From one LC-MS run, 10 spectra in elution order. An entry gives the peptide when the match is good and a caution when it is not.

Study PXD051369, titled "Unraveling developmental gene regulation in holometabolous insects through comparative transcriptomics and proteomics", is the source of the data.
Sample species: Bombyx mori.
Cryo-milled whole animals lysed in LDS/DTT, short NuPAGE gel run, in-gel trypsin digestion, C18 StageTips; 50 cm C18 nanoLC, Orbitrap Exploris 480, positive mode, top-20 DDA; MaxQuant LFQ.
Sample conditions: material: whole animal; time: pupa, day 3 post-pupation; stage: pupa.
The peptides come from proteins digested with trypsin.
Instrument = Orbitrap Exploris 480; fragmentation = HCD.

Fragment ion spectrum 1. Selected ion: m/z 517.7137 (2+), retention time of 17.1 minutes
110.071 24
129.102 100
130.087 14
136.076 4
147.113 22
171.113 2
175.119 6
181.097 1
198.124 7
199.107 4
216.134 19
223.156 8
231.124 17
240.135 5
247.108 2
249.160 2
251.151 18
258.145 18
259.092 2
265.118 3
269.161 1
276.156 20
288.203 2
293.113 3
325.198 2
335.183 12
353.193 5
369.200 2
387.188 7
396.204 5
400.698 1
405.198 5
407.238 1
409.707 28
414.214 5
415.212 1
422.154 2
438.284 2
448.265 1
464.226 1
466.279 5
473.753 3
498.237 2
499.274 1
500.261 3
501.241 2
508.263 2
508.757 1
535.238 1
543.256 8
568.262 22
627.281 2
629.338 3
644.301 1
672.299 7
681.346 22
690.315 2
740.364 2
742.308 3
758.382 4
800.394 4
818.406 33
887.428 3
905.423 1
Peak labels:
H immonium	110.071
Y immonium	136.076
y1	175.119
a2	265.118
b2	293.113
y3	369.200
y4	498.237
y5	627.281
y6	742.308
Peptide: EYDEEGHR - fair
Neutral mass: 1033.413 Da
Probably mixed in: SKHLYEEK (2+), giving y1 147.113, b2 216.134, y2 276.156, b3 353.193, y3 405.198, b4 466.279, y4 568.262, b5 629.338, y5 681.346, b6 758.382, y6 818.406, b7 887.428

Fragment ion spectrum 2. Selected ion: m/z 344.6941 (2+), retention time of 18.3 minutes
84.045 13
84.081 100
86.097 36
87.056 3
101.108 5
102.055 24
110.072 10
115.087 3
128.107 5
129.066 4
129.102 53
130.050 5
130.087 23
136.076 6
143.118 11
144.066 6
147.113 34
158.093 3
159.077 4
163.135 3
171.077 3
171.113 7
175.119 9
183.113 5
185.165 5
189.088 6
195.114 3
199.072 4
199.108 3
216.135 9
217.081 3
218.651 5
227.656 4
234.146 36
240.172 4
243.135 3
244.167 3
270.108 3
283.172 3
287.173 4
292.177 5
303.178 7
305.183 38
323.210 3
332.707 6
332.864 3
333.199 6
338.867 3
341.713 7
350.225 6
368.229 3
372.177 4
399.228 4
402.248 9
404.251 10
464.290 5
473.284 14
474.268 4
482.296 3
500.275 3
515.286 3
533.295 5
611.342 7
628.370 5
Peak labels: none
Peptide: no reliable match
Neutral mass: 687.374 Da

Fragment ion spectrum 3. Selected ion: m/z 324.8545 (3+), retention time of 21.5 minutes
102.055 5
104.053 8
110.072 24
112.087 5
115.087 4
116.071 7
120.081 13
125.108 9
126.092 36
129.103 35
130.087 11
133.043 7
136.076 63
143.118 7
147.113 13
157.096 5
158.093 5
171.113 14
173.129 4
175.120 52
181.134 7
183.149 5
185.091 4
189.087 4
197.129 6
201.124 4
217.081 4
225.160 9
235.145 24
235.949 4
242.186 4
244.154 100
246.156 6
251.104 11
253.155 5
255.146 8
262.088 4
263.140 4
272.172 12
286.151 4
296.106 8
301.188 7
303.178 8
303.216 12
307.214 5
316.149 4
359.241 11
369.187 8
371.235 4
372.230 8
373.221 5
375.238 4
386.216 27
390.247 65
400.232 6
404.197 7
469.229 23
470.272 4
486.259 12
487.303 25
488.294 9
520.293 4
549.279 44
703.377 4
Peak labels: none
Peptide: unknown
Neutral mass: 971.542 Da

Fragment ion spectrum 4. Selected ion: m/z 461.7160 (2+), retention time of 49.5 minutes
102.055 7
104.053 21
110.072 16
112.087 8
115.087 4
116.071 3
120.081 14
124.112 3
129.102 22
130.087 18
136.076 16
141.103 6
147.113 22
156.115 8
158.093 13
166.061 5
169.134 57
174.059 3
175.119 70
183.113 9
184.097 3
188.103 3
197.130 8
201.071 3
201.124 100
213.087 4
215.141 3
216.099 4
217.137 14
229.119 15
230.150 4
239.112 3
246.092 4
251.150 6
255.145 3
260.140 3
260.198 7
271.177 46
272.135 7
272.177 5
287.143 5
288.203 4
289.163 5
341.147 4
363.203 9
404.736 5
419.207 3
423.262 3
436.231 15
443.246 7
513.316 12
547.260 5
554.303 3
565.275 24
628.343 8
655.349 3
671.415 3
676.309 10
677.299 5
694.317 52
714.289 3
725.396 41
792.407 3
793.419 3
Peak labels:
E immonium	102.055
R-NH3 immonium	112.087
F immonium	120.081
y1-NH3	158.093
y1	175.119
a2	201.124
b2	229.119
y2-NH3	272.135
y2	289.163
y3-NH3	419.207
y3	436.231
y4-H2O	547.260
y4	565.275
y5-H2O	676.309
y5	694.317
Peptide: DLEEFNR - good
PTMs: none
Neutral mass: 921.417 Da
Residues the ladder does not order: D1-L2

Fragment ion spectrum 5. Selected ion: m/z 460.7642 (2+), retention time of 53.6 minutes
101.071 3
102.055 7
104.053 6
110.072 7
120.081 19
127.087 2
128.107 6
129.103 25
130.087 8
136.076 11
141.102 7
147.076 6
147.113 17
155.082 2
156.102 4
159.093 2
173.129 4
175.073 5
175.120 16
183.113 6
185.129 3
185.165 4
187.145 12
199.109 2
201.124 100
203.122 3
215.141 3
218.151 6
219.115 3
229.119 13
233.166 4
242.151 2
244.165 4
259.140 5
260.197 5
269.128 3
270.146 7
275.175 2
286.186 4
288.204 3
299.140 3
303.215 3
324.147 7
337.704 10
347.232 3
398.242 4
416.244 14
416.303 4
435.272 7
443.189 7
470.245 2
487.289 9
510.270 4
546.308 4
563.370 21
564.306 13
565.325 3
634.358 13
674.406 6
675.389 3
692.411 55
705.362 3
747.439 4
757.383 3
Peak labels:
E immonium	102.055
F immonium	120.081
y1-H2O	129.103
y1-NH3	130.087
y1	147.113
a2	201.124
b2	229.119
y2-NH3	286.186
y2	303.215
y5-H2O++	337.704
y3	416.303
internal EFIR	546.308
y4	563.370
y5-H2O	674.406
y5-NH3	675.389
y5	692.411
Peptide: DIEFIRK - good
PTMs: none
Neutral mass: 919.514 Da
Residues the ladder does not order: D1-I2

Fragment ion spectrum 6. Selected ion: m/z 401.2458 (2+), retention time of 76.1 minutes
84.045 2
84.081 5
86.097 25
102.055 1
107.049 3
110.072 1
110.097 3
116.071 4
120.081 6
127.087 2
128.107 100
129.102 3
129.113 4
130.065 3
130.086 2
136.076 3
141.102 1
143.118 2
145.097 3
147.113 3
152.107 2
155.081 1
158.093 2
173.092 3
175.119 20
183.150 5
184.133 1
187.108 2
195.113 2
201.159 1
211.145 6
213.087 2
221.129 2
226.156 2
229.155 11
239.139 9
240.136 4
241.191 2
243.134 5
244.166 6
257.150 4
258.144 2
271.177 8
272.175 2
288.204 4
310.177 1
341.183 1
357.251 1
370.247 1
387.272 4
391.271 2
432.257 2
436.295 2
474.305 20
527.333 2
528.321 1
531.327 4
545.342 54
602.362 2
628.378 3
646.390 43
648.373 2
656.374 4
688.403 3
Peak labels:
Q-NH3 immonium	84.045
K-NH3 immonium	84.081
L/I immonium	86.097
y1-H2O	129.102
y1-NH3	130.086
y1	147.113
y2-H2O	226.156
b2-NH3	240.136
y2	244.166
b3	370.247
Peptide: QKLTSPK - speculative / LALM[+15.9949]LPK - speculative
Different peptides fit this precursor.
Neutral mass: 800.477 Da

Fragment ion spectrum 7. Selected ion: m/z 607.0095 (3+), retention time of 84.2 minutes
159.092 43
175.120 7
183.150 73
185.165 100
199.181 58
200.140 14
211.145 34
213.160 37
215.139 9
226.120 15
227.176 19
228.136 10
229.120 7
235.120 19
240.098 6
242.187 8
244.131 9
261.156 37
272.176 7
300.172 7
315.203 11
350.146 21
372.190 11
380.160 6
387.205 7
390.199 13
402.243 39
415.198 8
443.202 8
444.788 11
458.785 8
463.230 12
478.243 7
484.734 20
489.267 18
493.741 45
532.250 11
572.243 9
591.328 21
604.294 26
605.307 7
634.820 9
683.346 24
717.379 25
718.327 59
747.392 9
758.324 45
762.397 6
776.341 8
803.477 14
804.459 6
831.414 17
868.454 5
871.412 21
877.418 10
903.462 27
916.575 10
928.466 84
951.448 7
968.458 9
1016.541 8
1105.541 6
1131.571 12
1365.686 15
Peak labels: none
Peptide: not identified
Neutral mass: 1818.007 Da

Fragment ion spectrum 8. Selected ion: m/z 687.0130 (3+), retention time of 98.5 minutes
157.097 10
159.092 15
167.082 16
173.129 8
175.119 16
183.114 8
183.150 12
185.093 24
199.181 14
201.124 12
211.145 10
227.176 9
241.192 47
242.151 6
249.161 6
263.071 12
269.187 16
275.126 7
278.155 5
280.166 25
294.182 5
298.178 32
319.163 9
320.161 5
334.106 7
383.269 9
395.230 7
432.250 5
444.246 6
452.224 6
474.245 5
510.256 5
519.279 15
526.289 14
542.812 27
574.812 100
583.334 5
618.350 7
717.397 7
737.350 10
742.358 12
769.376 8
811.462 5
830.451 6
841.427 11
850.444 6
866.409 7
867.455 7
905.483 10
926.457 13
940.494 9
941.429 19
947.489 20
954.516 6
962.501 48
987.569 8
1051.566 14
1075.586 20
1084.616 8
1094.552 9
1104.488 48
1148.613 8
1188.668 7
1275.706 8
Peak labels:
b2	263.071
y2	278.155
b3	334.106
y9++	474.245
y7	737.350
y8	850.444
y9	947.489
y10	1094.552
Peptide: M[+15.9949]DAYNIIKFPLTSEAAMK - good
PTMs: oxidation on M1
Neutral mass: 2058.017 Da
Residues the ladder does not order: M1-D2, Y4-K8, T12-A16, M17-K18

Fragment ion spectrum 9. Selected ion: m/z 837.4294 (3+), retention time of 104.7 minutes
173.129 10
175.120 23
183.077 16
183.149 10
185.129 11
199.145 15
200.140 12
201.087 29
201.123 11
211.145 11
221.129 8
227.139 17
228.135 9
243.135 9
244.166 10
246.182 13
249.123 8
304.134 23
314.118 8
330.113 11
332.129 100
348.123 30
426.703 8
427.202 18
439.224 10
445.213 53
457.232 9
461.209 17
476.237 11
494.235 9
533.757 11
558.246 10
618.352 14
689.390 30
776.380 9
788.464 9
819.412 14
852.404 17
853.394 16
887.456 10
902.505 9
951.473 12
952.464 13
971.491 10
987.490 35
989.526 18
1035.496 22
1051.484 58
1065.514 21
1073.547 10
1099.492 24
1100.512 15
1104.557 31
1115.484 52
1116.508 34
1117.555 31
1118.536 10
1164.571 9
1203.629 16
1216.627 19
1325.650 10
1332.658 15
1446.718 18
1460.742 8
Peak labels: none
Peptide: no peptide assigned
Neutral mass: 2509.266 Da

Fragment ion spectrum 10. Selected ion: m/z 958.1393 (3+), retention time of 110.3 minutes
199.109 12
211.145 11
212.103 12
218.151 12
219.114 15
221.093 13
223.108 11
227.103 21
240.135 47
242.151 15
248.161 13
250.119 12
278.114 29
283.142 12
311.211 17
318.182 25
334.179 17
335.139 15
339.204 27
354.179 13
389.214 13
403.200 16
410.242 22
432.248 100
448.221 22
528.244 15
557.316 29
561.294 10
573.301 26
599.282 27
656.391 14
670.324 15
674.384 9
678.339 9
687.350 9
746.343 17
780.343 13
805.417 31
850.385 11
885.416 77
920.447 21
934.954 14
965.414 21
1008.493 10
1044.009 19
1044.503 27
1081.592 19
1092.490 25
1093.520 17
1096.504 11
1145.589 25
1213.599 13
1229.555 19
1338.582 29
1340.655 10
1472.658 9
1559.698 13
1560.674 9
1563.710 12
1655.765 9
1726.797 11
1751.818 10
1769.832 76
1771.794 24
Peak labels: none
Peptide: unassigned
Neutral mass: 2871.396 Da